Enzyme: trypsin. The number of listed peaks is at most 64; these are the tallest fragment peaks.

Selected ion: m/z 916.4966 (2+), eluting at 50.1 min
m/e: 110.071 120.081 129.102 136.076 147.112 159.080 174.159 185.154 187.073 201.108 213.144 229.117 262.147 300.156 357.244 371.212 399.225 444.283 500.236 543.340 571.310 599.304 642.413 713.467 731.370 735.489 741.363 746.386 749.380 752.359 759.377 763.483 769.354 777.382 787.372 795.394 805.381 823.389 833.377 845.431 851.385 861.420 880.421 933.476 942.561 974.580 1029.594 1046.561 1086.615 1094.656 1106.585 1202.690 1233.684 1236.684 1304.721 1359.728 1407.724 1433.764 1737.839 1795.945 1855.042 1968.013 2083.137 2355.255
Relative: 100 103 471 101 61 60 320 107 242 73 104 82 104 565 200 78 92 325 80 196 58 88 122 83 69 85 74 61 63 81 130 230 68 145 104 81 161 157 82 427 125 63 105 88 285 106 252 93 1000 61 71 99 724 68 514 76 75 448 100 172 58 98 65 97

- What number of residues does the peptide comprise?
  Residues: 19.

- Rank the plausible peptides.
  GELVEAFGSGTAAVVSPIK
Certainty: 0.99
Alternative assignments: none

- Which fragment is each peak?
  - 120.081: Imm-F
- 129.102: y1-H2O
- 147.112: y1
- 187.073: b2
- 229.117: int(VE)
- 300.156: b3
- 399.225: b4
- 444.283: y4
- 571.310: a6
- 599.304: b6
- 642.413: y6
- 942.561: y10
- 1029.594: y11
- 1086.615: y12
- 1233.684: y13
- 1304.721: y14
- 1433.764: y15

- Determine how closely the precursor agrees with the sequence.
  The theoretical m/z is 916.4936, which gives an error of +3.2 ppm.

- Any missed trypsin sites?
  Count: 0.

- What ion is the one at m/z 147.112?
  Peak at m/z 147.112, assigned y1: the last residue (K), charge 1+.

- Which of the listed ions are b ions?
  b2, b3, b4 and b6.